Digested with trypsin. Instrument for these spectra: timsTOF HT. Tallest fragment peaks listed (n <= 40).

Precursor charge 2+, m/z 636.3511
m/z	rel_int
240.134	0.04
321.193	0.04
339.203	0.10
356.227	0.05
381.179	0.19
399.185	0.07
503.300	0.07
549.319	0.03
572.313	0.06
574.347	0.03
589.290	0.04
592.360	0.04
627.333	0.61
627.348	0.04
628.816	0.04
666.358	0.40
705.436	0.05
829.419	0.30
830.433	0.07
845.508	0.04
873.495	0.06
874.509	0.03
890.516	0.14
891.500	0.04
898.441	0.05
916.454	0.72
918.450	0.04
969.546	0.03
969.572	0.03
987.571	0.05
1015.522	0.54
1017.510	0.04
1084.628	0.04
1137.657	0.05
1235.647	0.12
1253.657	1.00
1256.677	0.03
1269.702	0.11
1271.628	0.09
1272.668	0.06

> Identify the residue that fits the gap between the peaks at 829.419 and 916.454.
Gap of 87.035 observed, consistent with residue mass 87.032 for serine (S).

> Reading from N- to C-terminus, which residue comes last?
R (arginine).

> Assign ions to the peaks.
  240.13 b2-NH3+
  339.20 b3-NH3+
  356.23 b3+
  572.31 y9++
  627.33 prec-H2O++
  666.36 y5+
  829.42 y6+
  898.44 y7-H2O+
  916.45 y7+
  1015.52 y8+

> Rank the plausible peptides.
QKVSYYTQVR
Probability: 90%
Lower-ranked matches: none in contention

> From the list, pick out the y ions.
y5, y6, y7, y8 and y9.

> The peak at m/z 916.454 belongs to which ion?
m/z 916.454 is y7+: the last 7 residues (SYYTQVR), charge 1+.